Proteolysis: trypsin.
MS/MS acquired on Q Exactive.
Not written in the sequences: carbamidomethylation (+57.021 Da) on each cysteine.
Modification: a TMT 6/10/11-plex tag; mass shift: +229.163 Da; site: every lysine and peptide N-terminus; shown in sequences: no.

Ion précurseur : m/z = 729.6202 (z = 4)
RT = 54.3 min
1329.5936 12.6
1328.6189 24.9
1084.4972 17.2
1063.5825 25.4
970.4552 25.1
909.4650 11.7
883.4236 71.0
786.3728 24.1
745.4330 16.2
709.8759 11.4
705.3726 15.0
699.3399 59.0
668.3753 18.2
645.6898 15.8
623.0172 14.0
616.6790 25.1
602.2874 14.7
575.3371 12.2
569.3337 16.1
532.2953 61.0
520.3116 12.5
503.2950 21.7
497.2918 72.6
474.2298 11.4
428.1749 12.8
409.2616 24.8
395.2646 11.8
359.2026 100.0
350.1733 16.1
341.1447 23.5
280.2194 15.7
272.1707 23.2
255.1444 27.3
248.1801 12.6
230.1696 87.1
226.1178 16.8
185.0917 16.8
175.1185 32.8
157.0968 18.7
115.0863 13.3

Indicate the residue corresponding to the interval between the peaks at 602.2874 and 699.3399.
A gap of 97.0525 fits proline (P), residue mass 97.0528.

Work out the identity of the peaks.
- y1 +R, 175.1185
- y2 +P, 272.1707
- y3 +S, 359.2026
- y4 +D, 474.2298
- y5 +Q, 602.2874
- y6 +P, 699.3399
- y6^2+, 350.1733
- y7 +S, 786.3728
- y8 +P, 883.4236
- y9 +S, 970.4552
- y10 +N, 1084.4972
- y12 +PF, 1328.6189
- b3^2+ +KTE, 409.2616
- b5 +MD, 1063.5825
- b5^2+, 532.2953
- y2-17, 255.1444
- b7-98^2+, 745.4330
- int. SP-28, 157.0968
- int. SP, 185.0917
- int. PQ, 226.1178
- int. PQD, 341.1447
- int. SPQD, 428.1749
- whole tag, 230.1696

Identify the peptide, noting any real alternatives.
KTEMDKS(ph)PFNSPSPQDSPR
Match probability: 99%
Alternatives: none found

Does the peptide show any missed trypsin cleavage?
2 (after K1 and K6).

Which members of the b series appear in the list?
b3 and b5.